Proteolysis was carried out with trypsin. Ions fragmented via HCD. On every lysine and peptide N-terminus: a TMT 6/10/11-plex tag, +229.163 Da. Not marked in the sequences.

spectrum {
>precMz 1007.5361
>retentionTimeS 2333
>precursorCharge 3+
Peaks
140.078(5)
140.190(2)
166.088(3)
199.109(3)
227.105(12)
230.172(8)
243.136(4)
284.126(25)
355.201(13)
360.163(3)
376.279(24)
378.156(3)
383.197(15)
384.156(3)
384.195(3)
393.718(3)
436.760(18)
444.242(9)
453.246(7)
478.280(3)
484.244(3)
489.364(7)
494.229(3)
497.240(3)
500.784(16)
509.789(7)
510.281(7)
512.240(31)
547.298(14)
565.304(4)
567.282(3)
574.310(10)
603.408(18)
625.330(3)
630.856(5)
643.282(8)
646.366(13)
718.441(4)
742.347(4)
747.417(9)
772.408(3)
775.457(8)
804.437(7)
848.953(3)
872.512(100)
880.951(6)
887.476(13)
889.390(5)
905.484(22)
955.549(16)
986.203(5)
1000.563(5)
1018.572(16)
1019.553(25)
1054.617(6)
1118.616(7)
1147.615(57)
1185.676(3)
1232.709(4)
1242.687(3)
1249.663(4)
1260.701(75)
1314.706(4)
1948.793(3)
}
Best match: TTDVTGTIELPEGVEMVM[Oxidation]PGDNIK
Posterior probability: 0.99
Alternatives: none
Modifications: oxidation on M18 | Elemental formula: C124[13C]8H220N28[15N]2O45S2 | Monoisotopic mass: 3019.5499 Da | Intensity explained: 84% | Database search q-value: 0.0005 | Residues whose order the peaks leave open: T1-D3, P11-E15
Marked peaks:
* 199.109 = int(PE-CO)
* 227.105 = int(PE)
* 230.172 = whole tag
* 243.136 = int(IE)
* 284.126 = int(PEG)
* 360.163 = int(VEM)
* 376.279 = y1
* 378.156 = int(MVM[Oxidation])
* 383.197 = int(PEGV)
* 384.156 = int(PGDN)
* 436.760 = y6^2
* 478.280 = y7-CH4SO^2
* 489.364 = y2
* 497.240 = int(PGDNI)
* 510.281 = y7^2
* 512.240 = int(PEGVE)
* 547.298 = b3
* 603.408 = y3
* 625.330 = y9^2
* 643.282 = int(PEGVEM)
* 646.366 = b4
* 718.441 = y4
* 747.417 = b5
* 775.457 = y5
* 804.437 = b6
* 848.953 = y14-CH4SO^2
* 872.512 = y6
* 880.951 = y14^2
* 887.476 = b7-H2O
* 905.484 = b7
* 955.549 = y7-CH4SO
* 986.203 = prec-CH4SO^3
* 1000.563 = b8-H2O
* 1018.572 = b8
* 1019.553 = y7
* 1054.617 = y8-CH4SO
* 1118.616 = y8
* 1147.615 = b9
* 1232.709 = a10
* 1242.687 = b10-H2O
* 1249.663 = y9
* 1260.701 = b10
* 1314.706 = y10-CH4SO